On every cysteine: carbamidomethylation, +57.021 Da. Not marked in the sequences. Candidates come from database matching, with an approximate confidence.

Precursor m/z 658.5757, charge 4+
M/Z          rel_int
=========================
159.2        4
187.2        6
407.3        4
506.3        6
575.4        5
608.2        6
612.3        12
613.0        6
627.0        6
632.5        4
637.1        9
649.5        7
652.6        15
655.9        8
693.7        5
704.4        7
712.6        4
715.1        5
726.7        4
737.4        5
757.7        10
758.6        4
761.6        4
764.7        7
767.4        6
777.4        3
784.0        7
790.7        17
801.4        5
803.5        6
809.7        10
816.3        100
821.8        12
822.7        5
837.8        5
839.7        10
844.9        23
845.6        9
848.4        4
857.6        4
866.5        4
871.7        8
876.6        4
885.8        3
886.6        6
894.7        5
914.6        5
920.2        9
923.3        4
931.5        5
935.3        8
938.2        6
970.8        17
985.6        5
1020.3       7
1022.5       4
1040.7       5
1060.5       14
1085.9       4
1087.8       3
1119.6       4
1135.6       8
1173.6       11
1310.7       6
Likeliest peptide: VSPGDHVTCVGVLHIEQVEQGNEK (prob. 99%)
Modifications: only the fixed ones
Formula: C111H179N33O39S
Bond coverage: 13 of 23
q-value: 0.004
Order taken from the database: P3-V7, G11-V12, E19-K24
Fragment assignments:
  159.2 a2
  187.2 b2
  652.6 b13-H2O(2+)
  655.9 y11(2+)
  704.4 y6
  712.6 y12(2+)
  790.7 y14(2+)
  803.5 y7
  839.7 y15(2+)
  844.9 y23(3+)
  920.2 y16(2+)
  931.5 y8
  970.8 y17(2+)
  1060.5 y9
  1173.6 y10
  1310.7 y11

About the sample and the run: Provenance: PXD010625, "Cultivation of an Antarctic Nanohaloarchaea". Conditions of this sample: run type: fraction series; organism: Candidatus Nanohaloarchaeum antarcticus with Halorubrum lacusprofundi (enrichment co-culture); material: cells (whole cell protein extract); extract: SDS-PAGE gel slice, in-gel trypsin digest; fraction: gel slice 95-175 kDa. Digested with trypsin. Measurements were performed with Orbitrap Fusion Lumos as the instrument. Expect fragment mass errors of up to 0.5 m/z.